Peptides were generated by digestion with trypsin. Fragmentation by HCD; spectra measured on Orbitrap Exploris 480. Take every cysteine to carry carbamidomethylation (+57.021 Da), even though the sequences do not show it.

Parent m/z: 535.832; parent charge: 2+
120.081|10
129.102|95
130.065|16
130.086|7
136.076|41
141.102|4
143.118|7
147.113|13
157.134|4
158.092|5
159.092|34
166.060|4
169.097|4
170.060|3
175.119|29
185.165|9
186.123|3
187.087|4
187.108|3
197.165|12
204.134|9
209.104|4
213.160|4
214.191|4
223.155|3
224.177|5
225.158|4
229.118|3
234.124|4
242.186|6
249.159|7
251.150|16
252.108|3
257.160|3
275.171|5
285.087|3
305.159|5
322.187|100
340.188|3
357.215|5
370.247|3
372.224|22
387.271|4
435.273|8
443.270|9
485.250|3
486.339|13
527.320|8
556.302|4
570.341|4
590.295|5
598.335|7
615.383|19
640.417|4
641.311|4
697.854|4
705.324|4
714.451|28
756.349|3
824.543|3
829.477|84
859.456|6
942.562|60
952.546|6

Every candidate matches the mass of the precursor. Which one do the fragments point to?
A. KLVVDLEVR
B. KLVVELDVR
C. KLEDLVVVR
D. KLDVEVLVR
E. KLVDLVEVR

KLDVEVLVR, candidate D. Matched ions (b and y): 4 for A, 4 for B, 4 for C, 9 for D and 5 for E.

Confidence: confident
Peak labels: [(158.092, "y(1)-NH3"), (175.119, "y(1)"), (214.191, "a(2)"), (224.177, "b(2)-H2O"), (225.158, "b(2)-NH3"), (242.186, "b(2)"), (257.160, "y(2)-NH3"), (340.188, "b(3)-NH3"), (357.215, "b(3)"), (370.247, "y(3)-NH3"), (387.271, "y(3)"), (486.339, "y(4)"), (527.320, "parent-NH3++"), (615.383, "y(5)"), (714.451, "y(6)"), (829.477, "y(7)"), (942.562, "y(8)")]